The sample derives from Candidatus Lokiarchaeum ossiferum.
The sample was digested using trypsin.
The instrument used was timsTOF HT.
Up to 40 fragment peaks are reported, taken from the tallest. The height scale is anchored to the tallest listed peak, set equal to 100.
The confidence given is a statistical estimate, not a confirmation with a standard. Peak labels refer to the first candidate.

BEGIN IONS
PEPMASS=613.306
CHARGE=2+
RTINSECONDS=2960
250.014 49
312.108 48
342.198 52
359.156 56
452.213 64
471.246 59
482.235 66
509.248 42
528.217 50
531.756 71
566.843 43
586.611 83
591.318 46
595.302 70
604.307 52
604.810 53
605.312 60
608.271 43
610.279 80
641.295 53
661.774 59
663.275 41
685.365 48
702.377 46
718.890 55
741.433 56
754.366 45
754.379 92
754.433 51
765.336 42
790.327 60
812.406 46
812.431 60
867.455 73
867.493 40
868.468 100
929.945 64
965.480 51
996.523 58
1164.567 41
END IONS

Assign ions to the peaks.
528.217  y4
641.295  y5 +L
754.379  y6 +I
867.455  y7 +I
996.523  y8 +E
359.156  b4
604.307  precursor-H2O++
604.810  precursor-H2O++ iso1
605.312  precursor-H2O++ iso2

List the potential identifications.
GATEIILDYCK
Probability: 99%
Alternative assignments: -

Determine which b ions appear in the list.
b4.

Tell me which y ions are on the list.
y4, y5, y6, y7 and y8.

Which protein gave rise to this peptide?
Potassium-transporting ATPase ATP-binding subunit (NEF87_001576, A0ABY6HPD0), residues 491 to 501.

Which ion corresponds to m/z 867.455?
The ion y7 accounts for m/z 867.455: the last 7 residues (IILDYCK), charge 1+.